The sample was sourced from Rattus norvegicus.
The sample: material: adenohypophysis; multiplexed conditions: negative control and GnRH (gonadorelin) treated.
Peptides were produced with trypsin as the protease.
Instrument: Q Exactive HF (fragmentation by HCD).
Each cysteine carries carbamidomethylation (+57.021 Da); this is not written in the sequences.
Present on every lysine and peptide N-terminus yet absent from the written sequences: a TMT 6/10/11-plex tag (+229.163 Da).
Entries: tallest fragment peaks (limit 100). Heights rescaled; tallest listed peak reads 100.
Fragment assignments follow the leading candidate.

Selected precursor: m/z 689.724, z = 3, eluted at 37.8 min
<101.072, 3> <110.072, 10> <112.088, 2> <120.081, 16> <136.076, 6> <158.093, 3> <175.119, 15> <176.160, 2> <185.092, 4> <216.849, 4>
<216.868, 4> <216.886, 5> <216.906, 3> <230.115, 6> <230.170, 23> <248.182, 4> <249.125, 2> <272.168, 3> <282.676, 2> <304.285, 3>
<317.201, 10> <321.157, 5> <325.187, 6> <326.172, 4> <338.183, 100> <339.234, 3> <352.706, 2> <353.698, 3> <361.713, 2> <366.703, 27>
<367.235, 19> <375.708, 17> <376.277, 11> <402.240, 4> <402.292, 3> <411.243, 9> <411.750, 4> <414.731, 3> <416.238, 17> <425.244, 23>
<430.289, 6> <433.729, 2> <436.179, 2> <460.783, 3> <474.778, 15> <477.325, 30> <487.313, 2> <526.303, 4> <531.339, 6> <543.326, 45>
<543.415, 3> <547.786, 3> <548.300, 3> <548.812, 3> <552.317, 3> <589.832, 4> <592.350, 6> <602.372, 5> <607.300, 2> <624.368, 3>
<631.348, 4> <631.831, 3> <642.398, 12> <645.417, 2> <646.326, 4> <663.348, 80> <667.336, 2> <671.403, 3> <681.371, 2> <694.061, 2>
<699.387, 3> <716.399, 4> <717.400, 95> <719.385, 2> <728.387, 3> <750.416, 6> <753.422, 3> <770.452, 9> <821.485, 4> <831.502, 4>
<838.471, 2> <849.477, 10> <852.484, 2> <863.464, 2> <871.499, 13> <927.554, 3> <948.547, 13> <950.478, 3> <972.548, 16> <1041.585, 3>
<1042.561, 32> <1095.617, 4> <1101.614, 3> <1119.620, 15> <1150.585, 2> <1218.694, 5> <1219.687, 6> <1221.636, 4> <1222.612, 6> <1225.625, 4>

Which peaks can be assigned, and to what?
{"175.119": "y1", "543.326": "y5", "272.168": "y5^2", "642.398": "y6", "770.452": "y7", "871.499": "y8", "972.548": "y9", "1119.620": "y10", "1218.694": "y11", "367.235": "b1", "592.350": "b3", "325.187": "b4^2", "750.416": "b5", "375.708": "b5^2", "849.477": "b6", "425.244": "b6^2", "948.547": "b7", "474.778": "b7^2", "1095.617": "b8", "548.300": "b8^2", "158.093": "y1-NH3", "526.303": "y5-NH3", "753.422": "y7-NH3", "1101.614": "y10-H2O", "631.348": "b4-H2O", "366.703": "b5-H2O^2", "416.238": "b6-H2O^2", "589.832": "b9-H2O^2", "339.234": "a1", "821.485": "a6", "101.072": "Imm-Q", "110.072": "Imm-H", "112.088": "Imm-R-NH3", "120.081": "Imm-F", "230.170": "tag ion", "1219.687": "y11 iso1"}

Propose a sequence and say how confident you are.
1. HPQGTVVFTTQVPTLGR [99%]
Looks chimeric with: SITADPLDYR (2+), giving y2 338.183, b2 430.289, b3 531.339, b4 602.372, y5 663.348, b5 717.400, b8 1042.561